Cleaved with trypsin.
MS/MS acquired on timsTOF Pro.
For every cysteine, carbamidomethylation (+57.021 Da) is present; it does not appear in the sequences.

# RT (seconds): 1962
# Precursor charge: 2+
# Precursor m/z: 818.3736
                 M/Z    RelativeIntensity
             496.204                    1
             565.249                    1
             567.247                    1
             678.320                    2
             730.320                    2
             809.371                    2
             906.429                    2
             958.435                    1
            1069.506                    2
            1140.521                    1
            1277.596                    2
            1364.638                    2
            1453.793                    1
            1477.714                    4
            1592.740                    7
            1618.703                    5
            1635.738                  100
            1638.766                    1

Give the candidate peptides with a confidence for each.
[Carbamyl]-DLSHAYEVLSDSEK
Confidence: 0.85

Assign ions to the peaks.
m/z 565.249: y5
m/z 678.320: y6
m/z 906.429: y8
m/z 1069.506: y9
m/z 1140.521: y10
m/z 1277.596: y11
m/z 1364.638: y12
m/z 1477.714: y13
m/z 567.247: b5
m/z 730.320: b6
m/z 958.435: b8
m/z 809.371: p-H2O++
m/z 1635.738: p

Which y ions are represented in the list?
y5, y6, y8, y9, y10, y11, y12 and y13.

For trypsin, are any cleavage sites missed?
Zero.